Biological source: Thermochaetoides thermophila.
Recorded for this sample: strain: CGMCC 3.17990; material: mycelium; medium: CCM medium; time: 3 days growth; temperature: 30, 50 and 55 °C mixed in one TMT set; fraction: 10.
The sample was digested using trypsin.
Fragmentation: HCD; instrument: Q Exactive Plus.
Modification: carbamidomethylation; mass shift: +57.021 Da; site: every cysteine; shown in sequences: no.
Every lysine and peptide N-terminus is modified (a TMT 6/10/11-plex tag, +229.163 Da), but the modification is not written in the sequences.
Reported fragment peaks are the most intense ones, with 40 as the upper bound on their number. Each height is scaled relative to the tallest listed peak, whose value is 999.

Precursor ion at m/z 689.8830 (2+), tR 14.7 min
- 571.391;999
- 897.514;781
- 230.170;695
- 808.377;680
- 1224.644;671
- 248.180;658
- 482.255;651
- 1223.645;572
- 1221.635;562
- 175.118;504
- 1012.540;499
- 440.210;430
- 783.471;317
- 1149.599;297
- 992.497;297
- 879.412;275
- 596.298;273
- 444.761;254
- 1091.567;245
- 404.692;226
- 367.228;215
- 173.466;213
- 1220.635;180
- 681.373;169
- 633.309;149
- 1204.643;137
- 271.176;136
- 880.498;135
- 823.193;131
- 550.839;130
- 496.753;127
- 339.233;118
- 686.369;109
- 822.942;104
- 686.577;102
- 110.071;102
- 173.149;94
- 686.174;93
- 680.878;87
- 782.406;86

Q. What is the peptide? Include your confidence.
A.
* HDNPDALVLR (0.99)

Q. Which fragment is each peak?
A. y1 = 175.118, y5 = 571.391, y7 = 783.471, y8 = 897.514, y9 = 1012.540, b1 = 367.228, b2 = 482.255, b3 = 596.298, b5 = 808.377, b5++ = 404.692, b6 = 879.412, b6++ = 440.210, b7 = 992.497, b7++ = 496.753, b8 = 1091.567, b9 = 1204.643, y2-NH3 = 271.176, a1 = 339.233, precursor-H2O++ = 680.878, precursor-NH3++ = 681.373, imm H = 110.071, cleaved tag = 230.170

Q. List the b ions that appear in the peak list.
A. b1, b2, b3, b5, b6, b7, b8 and b9.

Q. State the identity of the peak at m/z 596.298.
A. The m/z 596.298 peak is b3, meaning the first 3 residues (HDN), charge 1+.

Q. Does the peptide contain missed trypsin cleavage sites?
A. Missed sites: 0.

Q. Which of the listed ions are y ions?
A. y1, y5, y7, y8 and y9.